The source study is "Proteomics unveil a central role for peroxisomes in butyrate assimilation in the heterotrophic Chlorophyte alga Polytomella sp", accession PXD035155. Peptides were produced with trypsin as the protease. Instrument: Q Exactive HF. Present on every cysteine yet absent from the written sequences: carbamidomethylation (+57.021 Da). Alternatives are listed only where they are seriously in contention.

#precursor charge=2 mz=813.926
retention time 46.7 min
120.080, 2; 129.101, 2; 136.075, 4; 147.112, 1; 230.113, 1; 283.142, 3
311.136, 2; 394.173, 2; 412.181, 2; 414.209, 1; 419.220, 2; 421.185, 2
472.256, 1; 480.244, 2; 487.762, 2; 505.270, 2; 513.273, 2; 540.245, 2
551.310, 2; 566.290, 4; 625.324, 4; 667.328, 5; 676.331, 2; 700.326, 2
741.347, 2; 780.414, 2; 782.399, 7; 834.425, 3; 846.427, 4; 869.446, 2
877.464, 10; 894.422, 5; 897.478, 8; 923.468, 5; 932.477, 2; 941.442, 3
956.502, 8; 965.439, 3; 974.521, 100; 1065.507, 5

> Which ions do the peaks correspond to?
[(120.080, "imm. F"), (129.101, "y1-H2O"), (136.075, "imm. Y"), (147.112, "y1"), (230.113, "int(TAG)"), (283.142, "a2"), (311.136, "b2"), (394.173, "b3-H2O"), (412.181, "b3"), (419.220, "y5"), (487.762, "y10++"), (540.245, "b5"), (566.290, "y6"), (667.328, "y7"), (780.414, "y8"), (877.464, "y9"), (956.502, "y10-H2O"), (974.521, "y10")]

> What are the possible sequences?
YFTAGLPPLTFSAGGK (confident, 99%)